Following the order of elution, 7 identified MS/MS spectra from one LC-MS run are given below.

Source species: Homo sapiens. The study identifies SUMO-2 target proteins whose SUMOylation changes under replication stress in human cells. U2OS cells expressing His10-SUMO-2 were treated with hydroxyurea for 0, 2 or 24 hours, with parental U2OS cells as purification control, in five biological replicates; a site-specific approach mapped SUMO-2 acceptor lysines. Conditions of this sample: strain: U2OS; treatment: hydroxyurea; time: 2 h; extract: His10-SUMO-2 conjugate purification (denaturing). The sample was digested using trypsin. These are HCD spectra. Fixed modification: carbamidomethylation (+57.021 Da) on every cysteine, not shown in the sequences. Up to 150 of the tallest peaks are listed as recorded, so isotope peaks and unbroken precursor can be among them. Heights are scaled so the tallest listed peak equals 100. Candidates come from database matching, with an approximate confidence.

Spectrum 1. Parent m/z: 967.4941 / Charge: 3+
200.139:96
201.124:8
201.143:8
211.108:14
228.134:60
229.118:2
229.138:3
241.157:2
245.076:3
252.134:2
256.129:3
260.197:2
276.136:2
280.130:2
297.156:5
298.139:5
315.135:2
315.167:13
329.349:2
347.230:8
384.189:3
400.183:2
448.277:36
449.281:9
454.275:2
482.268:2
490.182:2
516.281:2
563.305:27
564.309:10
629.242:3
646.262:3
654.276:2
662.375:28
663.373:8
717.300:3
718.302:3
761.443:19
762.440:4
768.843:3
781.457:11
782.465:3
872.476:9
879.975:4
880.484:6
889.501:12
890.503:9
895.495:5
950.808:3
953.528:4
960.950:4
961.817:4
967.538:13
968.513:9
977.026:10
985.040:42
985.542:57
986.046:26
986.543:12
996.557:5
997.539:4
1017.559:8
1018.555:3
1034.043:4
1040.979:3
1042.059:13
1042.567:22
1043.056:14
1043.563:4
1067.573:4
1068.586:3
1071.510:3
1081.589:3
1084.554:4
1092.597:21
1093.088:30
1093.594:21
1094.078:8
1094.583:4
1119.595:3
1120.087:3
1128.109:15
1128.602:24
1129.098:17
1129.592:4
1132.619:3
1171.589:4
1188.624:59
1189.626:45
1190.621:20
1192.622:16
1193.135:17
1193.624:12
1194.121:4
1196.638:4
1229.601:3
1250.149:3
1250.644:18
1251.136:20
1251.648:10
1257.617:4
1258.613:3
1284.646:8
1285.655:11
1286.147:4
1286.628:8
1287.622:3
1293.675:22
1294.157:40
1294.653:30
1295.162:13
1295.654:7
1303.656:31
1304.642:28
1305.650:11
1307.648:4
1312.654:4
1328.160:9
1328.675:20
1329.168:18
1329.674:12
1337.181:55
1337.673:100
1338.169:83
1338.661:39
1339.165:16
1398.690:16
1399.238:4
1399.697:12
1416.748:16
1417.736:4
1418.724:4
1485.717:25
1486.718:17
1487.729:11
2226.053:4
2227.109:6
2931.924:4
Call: NLSSDEATNPISRVLN(deam)GNQQVVDTSLK
Confidence: 99%
Modified residues: deamidation on N16 | Chemical formula: C120H202N36O47 | Calculated monoisotopic mass: 2899.4523 Da | Bond coverage: 20 of 26 | Species: Homo sapiens
Assignments: y(2) 260.197 | y(3) 347.230 | y(4) 448.277 | y(5) 563.305 | y(6) 662.375 | y(7) 761.443 | y(8) 889.501 | y(9) 1017.559 | y(11) 1188.624 | y(12) 1303.656 | y(13) 1416.748 | y(16) 2+ 879.975 | y(18) 2+ 985.040 | y(19) 2+ 1042.059 | y(20) 2+ 1092.597 | y(21) 2+ 1128.109 | y(22) 2+ 1192.622 | y(23) 2+ 1250.149 | y(24) 2+ 1293.675 | y(25) 2+ 1337.181 | b(2) 228.134 | b(3) 315.167 | b(6) 646.262 | b(7) 717.300 | y(8)-NH3 872.476 | y(11)-NH3 1171.589 | y(12)-H2O 1285.655 | y(12)-NH3 1286.628 | y(21)-NH3 2+ 1119.595 | y(24)-H2O 2+ 1284.646 | y(25)-H2O 2+ 1328.160 | y(25)-NH3 2+ 1328.675 | b(2)-NH3 211.108 | b(3)-H2O 297.156 | b(3)-NH3 298.139 | b(4)-H2O 384.189 | b(6)-NH3 629.242 | a(2) 200.139 | precursor-NH3 3+ 961.817 | internal LS 201.124 | internal LN(deam) 229.118 | internal DE 245.076 | internal LN(deam)GN 400.183 | internal PISR 454.275 | a(2) iso1 201.143 | b(2) iso1 229.138 | y(4) iso1 449.281 | y(5) iso1 564.309 | y(6) iso1 663.373 | b(7) iso1 718.302 | y(7) iso1 762.440 | y(16) 2+ iso1 880.484 | y(8) iso1 890.503 | y(18) 2+ iso1 985.542 | y(18) 2+ iso2 986.046 | y(18) 2+ iso3 986.543 | y(9) iso1 1018.555 | y(19) 2+ iso1 1042.567 | y(21)-NH3 2+ iso1 1120.087 | y(21) 2+ iso1 1128.602 | y(21) 2+ iso2 1129.098 | y(21) 2+ iso3 1129.592 | y(11) iso1 1189.626 | y(11) iso2 1190.621 | y(12)-NH3 iso1 1287.622 | y(25)-NH3 2+ iso1 1329.168 | y(25)-NH3 2+ iso2 1329.674 | y(25) 2+ iso1 1337.673 | y(25) 2+ iso2 1338.169 | y(25) 2+ iso3 1338.661

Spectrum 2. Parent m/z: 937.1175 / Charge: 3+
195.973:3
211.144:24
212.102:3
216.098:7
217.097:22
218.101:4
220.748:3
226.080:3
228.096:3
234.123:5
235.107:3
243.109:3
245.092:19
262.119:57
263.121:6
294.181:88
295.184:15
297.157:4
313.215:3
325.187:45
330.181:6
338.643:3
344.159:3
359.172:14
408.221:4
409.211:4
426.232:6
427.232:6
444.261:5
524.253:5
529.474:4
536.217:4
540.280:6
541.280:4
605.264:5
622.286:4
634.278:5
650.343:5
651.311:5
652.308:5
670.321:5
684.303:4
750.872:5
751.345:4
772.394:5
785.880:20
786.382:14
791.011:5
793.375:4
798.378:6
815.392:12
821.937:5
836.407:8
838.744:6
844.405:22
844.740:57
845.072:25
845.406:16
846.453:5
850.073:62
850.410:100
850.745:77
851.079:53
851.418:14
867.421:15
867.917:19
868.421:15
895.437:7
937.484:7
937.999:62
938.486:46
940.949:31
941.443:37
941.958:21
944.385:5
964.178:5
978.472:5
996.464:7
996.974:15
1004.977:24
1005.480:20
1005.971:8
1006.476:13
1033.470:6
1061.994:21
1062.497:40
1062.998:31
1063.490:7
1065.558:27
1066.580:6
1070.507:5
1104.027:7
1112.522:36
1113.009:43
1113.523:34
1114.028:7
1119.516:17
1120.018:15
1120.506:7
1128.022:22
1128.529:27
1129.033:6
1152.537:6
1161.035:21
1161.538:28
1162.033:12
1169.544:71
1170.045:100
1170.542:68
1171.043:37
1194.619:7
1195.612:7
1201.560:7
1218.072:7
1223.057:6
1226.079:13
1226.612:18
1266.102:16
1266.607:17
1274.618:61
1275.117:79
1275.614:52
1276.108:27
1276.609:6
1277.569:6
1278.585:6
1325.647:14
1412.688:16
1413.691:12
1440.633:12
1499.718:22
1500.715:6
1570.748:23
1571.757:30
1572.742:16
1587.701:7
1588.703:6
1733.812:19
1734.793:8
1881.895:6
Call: FNPLNTNQFYASSMEGTTRLQDFK
Confidence: 99%
Modified residues: none | Chemical formula: C124H185N33O40S | Calculated monoisotopic mass: 2808.3177 Da | Bond coverage: 17 of 23 | Species: Homo sapiens
Assignments: y(2) 294.181 | y(3) 409.211 | y(5) 650.343 | y(9) 1065.558 | y(10) 1194.619 | y(11) 1325.647 | y(12) 1412.688 | y(13) 1499.718 | y(14) 1570.748 | y(14) 2+ 785.880 | y(15) 1733.812 | y(15) 2+ 867.421 | y(16) 2+ 940.949 | y(17) 2+ 1004.977 | y(18) 2+ 1061.994 | y(19) 2+ 1112.522 | y(20) 2+ 1169.544 | y(21) 2+ 1226.079 | y(22) 2+ 1274.618 | y(22) 3+ 850.073 | b(2) 262.119 | b(3) 359.172 | y(17)-NH3 2+ 996.464 | y(19)-NH3 2+ 1104.027 | y(20)-NH3 2+ 1161.035 | y(22)-NH3 2+ 1266.102 | b(2)-NH3 245.092 | b(6)-NH3 670.321 | b(20)-H2O 2+ 1128.022 | a(2) 234.123 | internal PL 211.144 | internal NP 212.102 | internal NT 216.098 | internal YA 235.107 | internal NQ 243.109 | internal NPL 325.187 | internal TNQ 344.159 | internal PLNT 426.232 | internal PLNTN 540.280 | b(2) iso1 263.121 | y(2) iso1 295.184 | internal PLNTN iso1 541.280 | y(14) 2+ iso1 786.382 | y(22) 3+ iso1 850.410 | y(22) 3+ iso2 850.745 | y(22) 3+ iso3 851.079 | y(15) 2+ iso1 867.917 | y(15) 2+ iso2 868.421 | y(16) 2+ iso1 941.443 | y(17)-NH3 2+ iso1 996.974 | y(17) 2+ iso1 1005.480 | y(18) 2+ iso1 1062.497 | y(18) 2+ iso2 1062.998 | b(20)-H2O 2+ iso1 1128.529 | b(20)-H2O 2+ iso2 1129.033 | y(20)-NH3 2+ iso1 1161.538 | y(20)-NH3 2+ iso2 1162.033 | y(20) 2+ iso1 1170.045 | y(20) 2+ iso2 1170.542 | y(20) 2+ iso3 1171.043 | y(22)-NH3 2+ iso1 1266.607 | y(22) 2+ iso1 1275.117 | y(22) 2+ iso2 1275.614 | y(22) 2+ iso3 1276.108 | y(12) iso1 1413.691 | y(13) iso1 1500.715 | y(14) iso1 1571.757

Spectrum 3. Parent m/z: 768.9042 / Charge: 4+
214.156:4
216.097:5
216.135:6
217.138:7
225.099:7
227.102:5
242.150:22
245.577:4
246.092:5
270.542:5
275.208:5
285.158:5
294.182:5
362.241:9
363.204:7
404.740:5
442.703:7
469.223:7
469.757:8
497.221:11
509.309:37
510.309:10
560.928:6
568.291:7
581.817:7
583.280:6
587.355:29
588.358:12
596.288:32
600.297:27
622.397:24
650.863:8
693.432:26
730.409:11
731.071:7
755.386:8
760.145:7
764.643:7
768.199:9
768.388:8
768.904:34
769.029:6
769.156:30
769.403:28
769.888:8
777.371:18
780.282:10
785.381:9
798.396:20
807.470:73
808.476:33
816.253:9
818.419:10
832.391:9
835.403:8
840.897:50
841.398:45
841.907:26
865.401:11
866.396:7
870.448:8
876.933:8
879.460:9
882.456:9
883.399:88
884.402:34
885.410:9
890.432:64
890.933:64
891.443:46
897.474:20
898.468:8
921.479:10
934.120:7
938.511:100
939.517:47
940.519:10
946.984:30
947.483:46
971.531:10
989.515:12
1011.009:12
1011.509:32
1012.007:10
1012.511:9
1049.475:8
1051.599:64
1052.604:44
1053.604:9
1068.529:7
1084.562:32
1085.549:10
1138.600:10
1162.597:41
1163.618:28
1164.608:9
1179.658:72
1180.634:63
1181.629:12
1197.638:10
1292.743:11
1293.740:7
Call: LMDHVGTEPSIKEDQVIQLMNAIFSKK as its M+1 isotope
Confidence: 90%
Modified residues: none | Chemical formula: C135H223N35O42S2 | Calculated monoisotopic mass: 3070.5831 Da | Bond coverage: 15 of 26 | Species: Homo sapiens
Assignments: y(2) 275.208 | y(3) 362.241 | y(4) 509.309 | y(5) 622.397 | y(6) 693.432 | y(7) 807.470 | y(8) 938.511 | y(8) 2+ 469.757 | y(9) 1051.599 | y(10) 1179.658 | y(11) 1292.743 | y(15) 2+ 882.456 | y(19) 3+ 730.409 | b(4) 497.221 | b(5) 596.288 | b(8) 883.399 | b(15) 2+ 840.897 | b(15) 3+ 560.928 | b(16) 2+ 890.432 | b(17) 2+ 946.984 | b(18) 2+ 1011.009 | y(8)-NH3 921.479 | y(10)-NH3 2+ 581.817 | b(8)-H2O 865.401 | b(10)-H2O 1049.475 | b(15)-NH3 2+ 832.391 | a(2) 217.138 | a(4) 469.223 | a(5) 568.291 | internal IQ-CO 214.156 | internal SK 216.135 | internal EP 227.102 | internal IQ 242.150 | internal MN 246.092 | internal FSK 363.204 | y(4) iso1 510.309 | y(7) iso1 808.476 | b(15) 2+ iso1 841.398 | b(15) 2+ iso2 841.907 | b(8) iso1 884.402 | b(8) iso2 885.410 | b(16) 2+ iso1 890.933 | y(8) iso1 939.517 | y(8) iso2 940.519 | b(17) 2+ iso1 947.483 | b(18) 2+ iso1 1011.509 | b(18) 2+ iso2 1012.007 | b(18) 2+ iso3 1012.511 | y(9) iso1 1052.604 | y(9) iso2 1053.604 | y(11) iso1 1293.740

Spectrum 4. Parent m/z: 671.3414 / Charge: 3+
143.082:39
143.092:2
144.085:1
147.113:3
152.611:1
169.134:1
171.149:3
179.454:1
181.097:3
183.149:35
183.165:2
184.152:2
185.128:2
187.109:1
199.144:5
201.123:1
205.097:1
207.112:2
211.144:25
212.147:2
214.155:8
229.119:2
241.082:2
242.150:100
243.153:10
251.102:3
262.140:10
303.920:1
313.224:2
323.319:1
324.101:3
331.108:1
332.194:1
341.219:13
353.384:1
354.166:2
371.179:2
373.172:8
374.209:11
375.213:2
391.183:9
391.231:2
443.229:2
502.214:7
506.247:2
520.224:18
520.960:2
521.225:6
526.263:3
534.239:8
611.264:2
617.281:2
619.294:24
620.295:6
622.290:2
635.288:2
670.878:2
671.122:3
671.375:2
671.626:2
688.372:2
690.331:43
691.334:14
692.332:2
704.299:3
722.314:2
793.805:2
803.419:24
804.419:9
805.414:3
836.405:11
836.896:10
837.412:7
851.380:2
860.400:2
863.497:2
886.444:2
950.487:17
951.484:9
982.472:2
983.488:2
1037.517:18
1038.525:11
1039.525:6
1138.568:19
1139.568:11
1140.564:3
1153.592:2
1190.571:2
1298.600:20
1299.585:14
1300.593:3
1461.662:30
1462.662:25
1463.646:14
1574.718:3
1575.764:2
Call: (carb)-VVVPIYCTSFLAVEEDK
Confidence: 99%
Modified residues: carbamylation on the N-terminus | Chemical formula: C91H142N20O29S | Calculated monoisotopic mass: 2010.9972 Da | Bond coverage: 15 of 16 | Species: Homo sapiens
Assignments: y(1) 147.113 | y(2) 262.140 | y(3) 391.183 | y(4) 520.224 | y(5) 619.294 | y(6) 690.331 | y(7) 803.419 | y(8) 950.487 | y(9) 1037.517 | y(10) 1138.568 | y(11) 1298.600 | y(12) 1461.662 | y(14) 2+ 836.405 | b(1) 143.082 | b(2) 242.150 | b(3) 341.219 | y(3)-H2O 373.172 | y(4)-H2O 502.214 | a(2) 214.155 | a(3) 313.224 | internal VV-CO 171.149 | internal PI-CO 183.149 | internal LA 185.128 | internal VV 199.144 | internal VE-CO 201.123 | internal PI 211.144 | internal VE 229.119 | internal YC 324.101 | internal PIY 374.209 | internal PIYC 534.239 | internal PIYCT 635.288 | internal PIYCTS 722.314 | b(1) iso1 144.085 | internal PI-CO iso1 184.152 | internal PI iso1 212.147 | b(2) iso1 243.153 | internal PIY iso1 375.213 | y(4) iso1 521.225 | y(5) iso1 620.295 | y(6) iso1 691.334 | y(6) iso2 692.332 | y(7) iso1 804.419 | y(8) iso1 951.484 | y(9) iso1 1038.525 | y(9) iso2 1039.525 | y(10) iso1 1139.568 | y(10) iso2 1140.564 | y(12) iso1 1462.662

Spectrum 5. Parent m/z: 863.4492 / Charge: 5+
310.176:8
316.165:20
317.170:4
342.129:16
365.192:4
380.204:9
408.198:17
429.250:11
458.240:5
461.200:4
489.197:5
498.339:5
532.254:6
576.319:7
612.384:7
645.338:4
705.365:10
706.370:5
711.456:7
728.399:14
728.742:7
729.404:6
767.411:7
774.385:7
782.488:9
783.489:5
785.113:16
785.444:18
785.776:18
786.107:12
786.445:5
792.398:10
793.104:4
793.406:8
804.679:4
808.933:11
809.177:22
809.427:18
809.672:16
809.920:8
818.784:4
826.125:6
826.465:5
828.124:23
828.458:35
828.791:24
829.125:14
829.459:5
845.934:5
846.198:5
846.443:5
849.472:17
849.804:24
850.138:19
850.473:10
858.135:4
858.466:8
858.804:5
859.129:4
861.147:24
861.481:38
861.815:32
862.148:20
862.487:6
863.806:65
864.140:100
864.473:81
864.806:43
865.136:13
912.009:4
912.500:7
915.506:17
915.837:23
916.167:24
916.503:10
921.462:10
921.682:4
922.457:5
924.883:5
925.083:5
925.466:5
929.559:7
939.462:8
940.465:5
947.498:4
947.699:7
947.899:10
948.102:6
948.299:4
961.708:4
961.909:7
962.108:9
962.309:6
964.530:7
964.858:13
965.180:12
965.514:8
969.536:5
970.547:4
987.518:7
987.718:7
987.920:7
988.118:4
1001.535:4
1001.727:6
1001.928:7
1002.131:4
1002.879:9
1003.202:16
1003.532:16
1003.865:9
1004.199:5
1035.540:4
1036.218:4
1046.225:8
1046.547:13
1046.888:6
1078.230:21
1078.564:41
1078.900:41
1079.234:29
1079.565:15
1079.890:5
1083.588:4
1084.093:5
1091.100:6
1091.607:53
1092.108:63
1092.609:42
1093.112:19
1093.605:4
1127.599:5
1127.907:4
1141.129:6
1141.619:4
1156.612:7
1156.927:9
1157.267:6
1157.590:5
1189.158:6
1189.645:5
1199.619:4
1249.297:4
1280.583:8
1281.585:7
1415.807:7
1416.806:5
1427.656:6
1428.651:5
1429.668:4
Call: (carb)-VPFALFESFPEDFYVEGLPEGVPFRRPSTFGIPRLEK
Confidence: 90%
Modified residues: carbamylation on the N-terminus | Chemical formula: C205H298N48O55 | Calculated monoisotopic mass: 4312.1997 Da | Bond coverage: 9 of 36 | Species: Homo sapiens
Assignments: y(19) 3+ 728.399 | y(21) 3+ 785.113 | y(22) 3+ 828.124 | y(23) 3+ 861.147 | y(24) 3+ 915.506 | y(25) 3+ 964.530 | y(26) 3+ 1002.879 | y(28) 3+ 1078.230 | b(4) 458.240 | y(19)-NH3 2+ 1083.588 | y(21) 3+ iso1 785.444 | y(21) 3+ iso2 785.776 | y(21) 3+ iso3 786.107 | y(22) 3+ iso1 828.458 | y(22) 3+ iso2 828.791 | y(22) 3+ iso3 829.125 | y(23) 3+ iso1 861.481 | y(23) 3+ iso2 861.815 | y(23) 3+ iso3 862.148 | y(24) 3+ iso1 915.837 | y(24) 3+ iso2 916.167 | y(24) 3+ iso3 916.503 | y(25) 3+ iso1 964.858 | y(28) 3+ iso1 1078.564 | y(28) 3+ iso2 1078.900 | y(28) 3+ iso3 1079.234 | y(19)-NH3 2+ iso1 1084.093

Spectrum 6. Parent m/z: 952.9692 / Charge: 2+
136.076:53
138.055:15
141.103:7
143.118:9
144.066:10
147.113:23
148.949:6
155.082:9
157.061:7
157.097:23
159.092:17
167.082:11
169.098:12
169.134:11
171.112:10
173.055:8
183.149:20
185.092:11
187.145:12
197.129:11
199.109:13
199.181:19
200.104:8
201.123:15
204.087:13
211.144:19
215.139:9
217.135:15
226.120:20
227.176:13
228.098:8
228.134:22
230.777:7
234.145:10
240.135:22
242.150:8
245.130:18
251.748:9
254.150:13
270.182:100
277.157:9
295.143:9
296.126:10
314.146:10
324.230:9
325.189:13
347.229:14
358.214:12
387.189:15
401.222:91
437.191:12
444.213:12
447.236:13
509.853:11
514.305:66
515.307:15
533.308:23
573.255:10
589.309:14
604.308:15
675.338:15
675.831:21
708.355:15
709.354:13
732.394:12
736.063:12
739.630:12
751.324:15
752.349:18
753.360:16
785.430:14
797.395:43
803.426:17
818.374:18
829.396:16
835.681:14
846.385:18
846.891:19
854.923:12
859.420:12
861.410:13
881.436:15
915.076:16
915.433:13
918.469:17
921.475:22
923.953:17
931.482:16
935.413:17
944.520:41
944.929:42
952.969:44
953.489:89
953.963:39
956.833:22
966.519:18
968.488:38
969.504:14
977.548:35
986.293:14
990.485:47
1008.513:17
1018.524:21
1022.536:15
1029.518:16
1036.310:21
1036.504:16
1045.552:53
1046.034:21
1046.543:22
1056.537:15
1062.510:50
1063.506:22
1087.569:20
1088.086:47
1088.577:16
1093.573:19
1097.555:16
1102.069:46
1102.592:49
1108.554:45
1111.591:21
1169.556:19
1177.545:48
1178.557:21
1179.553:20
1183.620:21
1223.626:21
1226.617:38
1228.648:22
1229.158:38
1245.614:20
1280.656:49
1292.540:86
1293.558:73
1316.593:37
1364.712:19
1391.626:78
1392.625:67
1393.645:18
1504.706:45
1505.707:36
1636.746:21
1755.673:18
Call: (carb)-LIMLVDDFYYGRDGGK
Confidence: 99%
Modified residues: carbamylation on the N-terminus | Chemical formula: C86H129N21O26S | Calculated monoisotopic mass: 1903.9138 Da | Bond coverage: 10 of 15 | Species: Homo sapiens
Assignments: y(1) 147.113 | y(6) 589.309 | y(8) 915.433 | y(9) 1062.510 | y(10) 1177.545 | y(11) 1292.540 | y(12) 1391.626 | y(13) 1504.706 | y(14) 2+ 818.374 | b(1) 157.097 | b(2) 270.182 | b(3) 401.222 | b(4) 514.305 | b(8) 990.485 | precursor 2+ 952.969 | internal IML 358.214 | Imm-Y 136.076 | b(4) iso1 515.307 | y(9) iso1 1063.506 | y(10) iso1 1178.557 | y(10) iso2 1179.553 | y(12) iso1 1392.625 | y(13) iso1 1505.707

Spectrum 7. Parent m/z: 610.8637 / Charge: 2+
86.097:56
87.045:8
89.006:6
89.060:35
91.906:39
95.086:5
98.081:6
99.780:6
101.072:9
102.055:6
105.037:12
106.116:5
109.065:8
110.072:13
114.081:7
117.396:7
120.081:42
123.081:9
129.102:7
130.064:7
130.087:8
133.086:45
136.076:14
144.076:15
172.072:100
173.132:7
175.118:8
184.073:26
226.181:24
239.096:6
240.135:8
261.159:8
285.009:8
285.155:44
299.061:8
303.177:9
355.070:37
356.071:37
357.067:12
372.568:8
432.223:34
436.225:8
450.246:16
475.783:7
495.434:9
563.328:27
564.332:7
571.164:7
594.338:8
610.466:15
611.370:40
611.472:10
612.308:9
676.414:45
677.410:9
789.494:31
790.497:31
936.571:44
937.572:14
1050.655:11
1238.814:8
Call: (carb)-QIFILLFQR
Confidence: 99%
Modified residues: carbamylation on the N-terminus | Chemical formula: C59H93N15O13 | Calculated monoisotopic mass: 1219.7077 Da | Bond coverage: 8 of 8 | Species: Homo sapiens
Assignments: y(1) 175.118 | y(2) 303.177 | y(3) 450.246 | y(4) 563.328 | y(5) 676.414 | y(6) 789.494 | y(7) 936.571 | b(1) 172.072 | b(2) 285.155 | b(3) 432.223 | a(1) 144.076 | internal IF 261.159 | Imm-L/I 86.097 | Imm-Q 101.072 | Imm-F 120.081 | y(4) iso1 564.332 | y(6) iso1 790.497 | y(7) iso1 937.572